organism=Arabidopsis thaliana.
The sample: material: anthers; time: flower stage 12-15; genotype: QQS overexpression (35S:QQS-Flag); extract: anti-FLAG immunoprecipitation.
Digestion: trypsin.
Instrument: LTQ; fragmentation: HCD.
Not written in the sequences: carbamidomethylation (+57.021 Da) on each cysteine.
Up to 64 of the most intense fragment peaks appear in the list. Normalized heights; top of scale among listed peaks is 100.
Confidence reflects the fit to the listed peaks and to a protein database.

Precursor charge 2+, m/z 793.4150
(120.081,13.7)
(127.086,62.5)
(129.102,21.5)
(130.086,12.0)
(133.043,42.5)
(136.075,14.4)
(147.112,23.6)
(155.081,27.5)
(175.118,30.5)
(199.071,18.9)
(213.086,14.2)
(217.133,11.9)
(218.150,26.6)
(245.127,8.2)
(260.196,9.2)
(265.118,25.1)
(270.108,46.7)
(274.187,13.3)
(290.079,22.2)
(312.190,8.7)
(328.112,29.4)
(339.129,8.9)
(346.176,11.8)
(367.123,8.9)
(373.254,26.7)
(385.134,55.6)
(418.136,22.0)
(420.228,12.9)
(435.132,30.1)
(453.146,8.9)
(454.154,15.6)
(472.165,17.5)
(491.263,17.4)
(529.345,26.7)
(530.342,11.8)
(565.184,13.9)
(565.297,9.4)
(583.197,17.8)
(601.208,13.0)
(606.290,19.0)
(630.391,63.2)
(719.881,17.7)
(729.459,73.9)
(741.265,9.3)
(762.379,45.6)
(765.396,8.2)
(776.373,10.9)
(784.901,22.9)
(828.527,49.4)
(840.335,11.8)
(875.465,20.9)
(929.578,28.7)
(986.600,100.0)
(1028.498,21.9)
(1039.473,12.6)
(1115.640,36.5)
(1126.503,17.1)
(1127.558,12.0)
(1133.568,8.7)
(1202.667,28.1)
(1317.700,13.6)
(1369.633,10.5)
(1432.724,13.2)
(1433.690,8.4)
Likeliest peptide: FPTLVSHQESLEAK 0.90
Modified residues: none; Molecular formula: C71H112N18O23; Precursor error: +0.4 ppm; Matched intensity: 14%; Bond coverage: 7 of 13; Protein's organism: Arabidopsis thaliana; Residues the ladder does not order: S6-E12
Peak assignments:
  120.081 imm. F
  129.102 y1-H2O
  130.086 y1-NH3
  147.112 y1
  217.133 a2
  218.150 y2
  245.127 b2
  346.176 b3
  719.881 y13^2
  784.901 precursor-NH3^2
  1028.498 y9
  1127.558 y10
Probably mixed in: EYCEQLGVDACIK (2+), giving y2 260.196, y3 420.228, b3 453.146, y4 491.263, y5 606.290, y7 762.379, y8 875.465